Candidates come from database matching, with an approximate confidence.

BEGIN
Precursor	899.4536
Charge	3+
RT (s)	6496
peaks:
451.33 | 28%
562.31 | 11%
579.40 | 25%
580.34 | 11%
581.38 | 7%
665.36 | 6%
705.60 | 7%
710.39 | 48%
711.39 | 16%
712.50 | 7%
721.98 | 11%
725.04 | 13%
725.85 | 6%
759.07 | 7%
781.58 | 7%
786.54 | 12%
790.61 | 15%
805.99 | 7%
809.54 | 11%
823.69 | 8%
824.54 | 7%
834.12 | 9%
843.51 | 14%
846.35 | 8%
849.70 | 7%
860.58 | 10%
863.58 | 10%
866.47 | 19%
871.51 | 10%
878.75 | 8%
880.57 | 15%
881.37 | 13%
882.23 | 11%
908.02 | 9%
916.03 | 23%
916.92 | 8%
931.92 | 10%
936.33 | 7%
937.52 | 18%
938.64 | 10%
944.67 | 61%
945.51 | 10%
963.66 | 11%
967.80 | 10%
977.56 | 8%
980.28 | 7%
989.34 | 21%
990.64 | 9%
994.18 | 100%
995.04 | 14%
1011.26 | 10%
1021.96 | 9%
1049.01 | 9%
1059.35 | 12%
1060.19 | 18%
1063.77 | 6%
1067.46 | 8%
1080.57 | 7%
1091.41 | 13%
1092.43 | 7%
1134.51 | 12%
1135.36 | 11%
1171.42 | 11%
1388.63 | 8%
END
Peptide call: [+42.0106]-AC[+57.0215]AEFSFHVPSLEELAGVMQK[+304.2071] (99%)
PTMs: acetylation on the N-terminus, carbamidomethylation on C2 and a TMTpro tag on K21; Molecular formula: C114[13C]7H187N27[15N]2O36S2; Monoisotopic mass: 2695.3311 Da; Mass error: +2.9 ppm; Matched intensity: 50%; Bond coverage: 9 of 20; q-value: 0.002
Peaks accounted for:
994.18  b18^2+
944.67  b17^2+
710.39  y3
451.33  y1
579.40  y2
916.03  b16^2+
866.47  y5
937.52  y6
880.57  b15^2+
1091.41  b9
1059.35  b19^2+
580.34  y2 iso1
562.31  y2-NH3
809.54  y4
938.64  y6 iso1
871.51  b15-H2O^2+
1388.63  b12
823.69  b14^2+
1092.43  b9 iso1

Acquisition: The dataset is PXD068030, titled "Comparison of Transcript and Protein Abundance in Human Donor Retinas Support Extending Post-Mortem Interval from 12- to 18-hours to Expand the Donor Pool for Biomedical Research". Material from Homo sapiens was analysed. Sample conditions: material: retina (macular punch inferior to fovea); mixed in multiplex: post-mortem interval 12 h and 18 h, 7 donors; fraction: high pH fraction 30% acetonitrile. The digesting enzyme was trypsin. The mass spectrometer used was Orbitrap Eclipse, with CID as the fragmentation method. Low-resolution MS/MS; allow 0.5 m/z on fragment masses.